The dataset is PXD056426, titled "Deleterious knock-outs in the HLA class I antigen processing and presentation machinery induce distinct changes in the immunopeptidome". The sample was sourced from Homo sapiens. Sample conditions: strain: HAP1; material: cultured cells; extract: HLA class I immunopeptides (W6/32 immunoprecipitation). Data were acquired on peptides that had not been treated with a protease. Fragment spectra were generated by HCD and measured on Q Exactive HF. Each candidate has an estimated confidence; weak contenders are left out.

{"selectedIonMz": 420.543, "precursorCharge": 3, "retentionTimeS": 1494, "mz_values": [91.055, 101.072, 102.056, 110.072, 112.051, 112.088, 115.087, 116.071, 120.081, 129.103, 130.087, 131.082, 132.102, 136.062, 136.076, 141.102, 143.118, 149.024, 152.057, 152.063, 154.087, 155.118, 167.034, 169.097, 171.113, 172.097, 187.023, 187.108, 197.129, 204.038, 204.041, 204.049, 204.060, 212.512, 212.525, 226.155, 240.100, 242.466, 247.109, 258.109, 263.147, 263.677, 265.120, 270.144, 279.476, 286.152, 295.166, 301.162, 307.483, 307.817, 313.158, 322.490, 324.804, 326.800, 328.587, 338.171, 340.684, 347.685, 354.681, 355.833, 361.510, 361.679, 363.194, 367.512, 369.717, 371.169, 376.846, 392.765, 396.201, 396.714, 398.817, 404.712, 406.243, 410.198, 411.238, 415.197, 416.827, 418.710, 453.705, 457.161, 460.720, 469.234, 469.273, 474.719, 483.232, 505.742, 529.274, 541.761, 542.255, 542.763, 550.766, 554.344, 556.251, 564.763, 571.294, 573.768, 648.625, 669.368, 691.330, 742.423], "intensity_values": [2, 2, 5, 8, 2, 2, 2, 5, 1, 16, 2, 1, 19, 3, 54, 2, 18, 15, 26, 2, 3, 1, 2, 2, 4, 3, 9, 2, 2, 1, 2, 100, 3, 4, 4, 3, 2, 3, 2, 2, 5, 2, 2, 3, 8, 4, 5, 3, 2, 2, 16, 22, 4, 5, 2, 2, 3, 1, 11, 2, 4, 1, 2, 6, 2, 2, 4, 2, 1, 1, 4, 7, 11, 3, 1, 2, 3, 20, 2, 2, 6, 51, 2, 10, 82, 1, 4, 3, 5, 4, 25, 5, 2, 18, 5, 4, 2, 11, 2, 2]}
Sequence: REERHQEYL
Reliability: high, 99%
Modifications: none | Share of listed intensity explained: 33% | Bond coverage: 7 of 8 | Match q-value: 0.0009 | Observed mass: 1258.607 Da
Assignments:
- 483.232: b7++
- 136.076: Imm-Y
- 418.710: b6++
- 132.102: y1
- 564.763: b8++
- 354.681: b5++
- 474.719: b7-NH3++
- 110.072: Imm-H
- 102.056: Imm-E
- 571.294: b4
- 295.166: y2
- 286.152: b2
- 410.198: b6-NH3++
- 101.072: Imm-Q
- 556.251: b8-NH3++
- 415.197: b3
- 691.330: b5-NH3
- 112.088: Imm-R-NH3